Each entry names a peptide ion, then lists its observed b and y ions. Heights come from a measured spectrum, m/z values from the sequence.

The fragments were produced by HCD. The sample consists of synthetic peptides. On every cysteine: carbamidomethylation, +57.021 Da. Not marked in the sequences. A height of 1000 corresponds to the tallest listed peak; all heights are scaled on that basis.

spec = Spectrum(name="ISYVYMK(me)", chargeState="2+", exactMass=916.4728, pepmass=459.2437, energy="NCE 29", mz=[161.128, 201.123, 292.169, 455.232, 554.301, 717.364, 804.396], relInt=[60, 150, 90, 260, 210, 600, 1000], ion=["y1", "b2", "y2", "y3", "y4", "y5", "y6"])

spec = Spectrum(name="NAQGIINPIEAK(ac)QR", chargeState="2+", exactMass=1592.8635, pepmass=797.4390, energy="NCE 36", mz=[175.119, 186.087, 303.178, 314.146, 371.167, 442.253, 473.283, 484.251, 544.320, 673.363, 786.447, 883.500, 997.543, 1110.627, 1121.595, 1223.711, 1280.732, 1408.791], relInt=[140, 240, 60, 200, 320, 30, 40, 40, 280, 160, 60, 1000, 760, 780, 40, 100, 430, 30], ion=["y1", "b2", "y2", "b3", "b4", "y7++", "y3", "b5", "y4", "y5", "y6", "y7", "y8", "y9", "b11", "y10", "y11", "y12"])

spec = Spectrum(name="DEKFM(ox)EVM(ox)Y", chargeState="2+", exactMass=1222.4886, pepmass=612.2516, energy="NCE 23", mz=[182.081, 245.077, 329.117, 373.172, 398.663, 428.185, 448.197, 490.217, 520.240, 521.715, 557.228, 667.276, 704.263, 796.318, 851.331, 895.387, 979.426, 1042.422], relInt=[640, 150, 870, 50, 40, 130, 320, 90, 60, 740, 60, 210, 40, 220, 80, 1000, 170, 510], ion=["y1", "b2", "y2", "b3", "b6++", "y3", "b7++", "y7++", "b4", "b8++", "y4", "b5", "y5", "b6", "y6", "b7", "y7", "b8"])